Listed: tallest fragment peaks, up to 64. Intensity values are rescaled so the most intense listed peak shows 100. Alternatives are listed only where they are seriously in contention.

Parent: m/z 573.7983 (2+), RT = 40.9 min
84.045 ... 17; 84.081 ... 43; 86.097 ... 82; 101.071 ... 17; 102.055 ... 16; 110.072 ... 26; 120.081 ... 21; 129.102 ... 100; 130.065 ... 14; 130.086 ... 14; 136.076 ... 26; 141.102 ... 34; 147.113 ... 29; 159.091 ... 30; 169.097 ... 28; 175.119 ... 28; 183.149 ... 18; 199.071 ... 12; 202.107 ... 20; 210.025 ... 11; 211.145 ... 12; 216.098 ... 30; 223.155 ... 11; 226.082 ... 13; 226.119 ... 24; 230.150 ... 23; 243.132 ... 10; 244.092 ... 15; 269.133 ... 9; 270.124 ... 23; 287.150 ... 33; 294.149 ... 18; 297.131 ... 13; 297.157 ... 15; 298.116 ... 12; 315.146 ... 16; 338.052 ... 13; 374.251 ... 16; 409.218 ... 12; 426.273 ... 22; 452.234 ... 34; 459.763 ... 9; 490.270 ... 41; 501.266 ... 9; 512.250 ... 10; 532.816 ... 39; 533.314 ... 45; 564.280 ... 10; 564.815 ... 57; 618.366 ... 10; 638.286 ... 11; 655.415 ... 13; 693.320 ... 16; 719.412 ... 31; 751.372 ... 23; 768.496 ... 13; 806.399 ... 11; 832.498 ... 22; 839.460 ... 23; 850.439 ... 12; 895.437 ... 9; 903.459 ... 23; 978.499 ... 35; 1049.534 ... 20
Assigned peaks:
  175.119 y1 +R
  409.218 y3 +YA
  638.286 y5 +ND
  751.372 y6 +L
  850.439 y7 +V
  978.499 y9 +GA
  1049.534 y10 +A
  169.097 b2 +PA
  226.119 b3 +G
  297.157 b4 +A
  903.459 y8-18
  452.234 y8-18^2
  141.102 a2
  86.097 immonium L/I
  136.076 immonium Y
Leading candidate: PAGAVLNDYAR (confident)
Modified residues: none; Formula: C50H79N15O16; Matched intensity: 28%; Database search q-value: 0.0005; Observed mass: 1145.582 Da

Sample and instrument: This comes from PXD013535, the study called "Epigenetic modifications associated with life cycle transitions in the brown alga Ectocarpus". Species of origin: Ectocarpus siliculosus. Proteins were cut into peptides with trypsin. Which instrument and fragmentation? Q Exactive HF-X and HCD.